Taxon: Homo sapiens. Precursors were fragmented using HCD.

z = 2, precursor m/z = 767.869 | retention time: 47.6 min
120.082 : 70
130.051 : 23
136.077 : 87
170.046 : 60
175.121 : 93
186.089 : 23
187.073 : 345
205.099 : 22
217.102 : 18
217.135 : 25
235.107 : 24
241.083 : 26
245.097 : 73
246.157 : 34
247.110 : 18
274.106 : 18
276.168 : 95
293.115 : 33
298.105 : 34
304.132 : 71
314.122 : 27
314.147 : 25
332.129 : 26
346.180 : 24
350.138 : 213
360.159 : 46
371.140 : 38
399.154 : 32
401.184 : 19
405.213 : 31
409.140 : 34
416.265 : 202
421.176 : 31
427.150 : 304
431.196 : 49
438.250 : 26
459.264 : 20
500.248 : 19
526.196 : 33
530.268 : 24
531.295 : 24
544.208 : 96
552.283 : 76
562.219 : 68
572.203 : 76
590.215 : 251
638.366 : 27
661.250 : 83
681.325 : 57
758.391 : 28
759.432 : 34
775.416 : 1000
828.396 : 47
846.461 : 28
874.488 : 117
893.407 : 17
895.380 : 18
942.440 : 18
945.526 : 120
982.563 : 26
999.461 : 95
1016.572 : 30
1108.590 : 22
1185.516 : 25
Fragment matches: 775.42 is y7, 187.07 is int(EG), 427.15 is b4, 590.22 is b5, 350.14 is int(GEY), 416.27 is y4, 945.53 is y9, 874.49 is y8, 175.12 is y1, 136.08 is immonium Y, 661.25 is b6, 572.20 is b5-H2O, 120.08 is immonium F, 562.22 is a5, 431.20 is int(PFDA), 360.16 is int(PFD), 409.14 is b4-H2O, 246.16 is y2, 298.11 is b3, 293.12 is int(EY), 399.15 is a4, 421.18 is int(GEYA), 758.39 is y7-NH3, 241.08 is b2, 332.13 is int(GEY-H2O), 531.30 is y5, 530.27 is int(PFDAV), 1108.59 is y10
Candidates, best first: {"[-17.0265]-QEGEYAVPFDAVAR": "99%"}
PTMs: cyclisation to pyroglutamate on the N-terminus
Molecular formula: C69H99N17O23
Monoisotopic mass: 1533.7100 Da
Neutral mass: 1533.723 Da